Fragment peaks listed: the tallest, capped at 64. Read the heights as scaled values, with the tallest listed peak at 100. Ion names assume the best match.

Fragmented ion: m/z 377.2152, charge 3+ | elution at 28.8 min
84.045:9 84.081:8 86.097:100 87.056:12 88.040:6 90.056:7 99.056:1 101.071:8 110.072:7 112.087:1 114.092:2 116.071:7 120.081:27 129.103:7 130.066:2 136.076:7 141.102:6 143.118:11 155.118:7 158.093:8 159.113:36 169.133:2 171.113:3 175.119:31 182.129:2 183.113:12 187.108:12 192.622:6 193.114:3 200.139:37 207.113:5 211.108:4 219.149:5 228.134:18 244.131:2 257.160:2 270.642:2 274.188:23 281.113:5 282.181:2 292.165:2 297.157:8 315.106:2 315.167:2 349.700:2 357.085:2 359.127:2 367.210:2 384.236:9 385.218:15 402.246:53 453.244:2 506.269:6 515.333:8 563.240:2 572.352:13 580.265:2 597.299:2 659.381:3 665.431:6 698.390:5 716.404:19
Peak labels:
y1 +R 175.119
y2 +V 274.188
y3 +Q 402.246
y4 +L 515.333
y5 +G 572.352
y6 +S 659.381
y7 +G 716.404
b2 +NL 228.134
b3 +S 315.167
y1-17 158.093
y2-17 257.160
y3-18 384.236
y3-17 385.218
y3-17^2+ 193.114
y7-18 698.390
y7-18^2+ 349.700
b2-17 211.108
b3-18 297.157
b5-18 453.244
b7-18 597.299
a1 87.056
a2 200.139
int. GL-28 143.118
int. SV-28 159.113
int. GL 171.113
int. SV 187.108
int. SVG 244.131
imm Q-17 84.045
imm L/I 86.097
imm Q 101.071
imm R-17 112.087
Peptide candidates:
1) NLSVGSGLQVR (almost certain, 99%)
Elemental formula: C47H84N16O16; Share of listed intensity explained: 74%; Backbone bonds with an ion: 9 of 10; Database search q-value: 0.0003; From protein: Outer membrane protein beta-barrel domain-containing protein (MXAN_7407, Q1CVR0); Position in protein: 93-103; Neutral mass: 1128.624 Da; Order not fixed by the main ion series: N1-L2

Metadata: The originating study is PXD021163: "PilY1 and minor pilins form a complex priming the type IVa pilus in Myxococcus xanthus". Species of origin: Myxococcus xanthus DK 1622. Recorded for this sample: strain: DK1622 derivative. Cleaved with trypsin. Spectra from Q Exactive.